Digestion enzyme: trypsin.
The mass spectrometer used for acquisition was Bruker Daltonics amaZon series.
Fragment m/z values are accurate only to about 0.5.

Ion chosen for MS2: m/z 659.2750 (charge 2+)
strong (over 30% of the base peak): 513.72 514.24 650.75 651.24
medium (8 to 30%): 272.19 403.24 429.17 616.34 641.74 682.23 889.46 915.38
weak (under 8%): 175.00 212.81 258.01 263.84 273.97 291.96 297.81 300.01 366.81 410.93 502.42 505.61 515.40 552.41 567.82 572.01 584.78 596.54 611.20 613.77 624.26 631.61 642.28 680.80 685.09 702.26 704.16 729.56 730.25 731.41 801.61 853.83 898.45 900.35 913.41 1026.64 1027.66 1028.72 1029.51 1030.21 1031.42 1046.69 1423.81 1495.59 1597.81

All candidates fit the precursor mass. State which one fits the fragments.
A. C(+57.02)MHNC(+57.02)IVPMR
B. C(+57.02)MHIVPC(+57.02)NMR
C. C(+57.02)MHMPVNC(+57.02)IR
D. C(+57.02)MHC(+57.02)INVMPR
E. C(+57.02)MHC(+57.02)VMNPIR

The answer is D, C(+57.02)MHC(+57.02)INVMPR. b and y ions with a match: 10 for A, 9 for B, 9 for C, 15 for D and 10 for E.

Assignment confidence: very high, 99%
Peak annotations: y1 (175.00), y2 (272.19), y3 (403.24), b3 (429.17), y4 (502.42), y8^2 (514.24), y5 (616.34), precursor-17^2 (651.24), b5 (702.26), y6 (729.56), y7 (889.46), b7-17 (898.45), b7 (915.38), y8 (1026.64), y8 iso1 (1027.66), b8-17 (1029.51)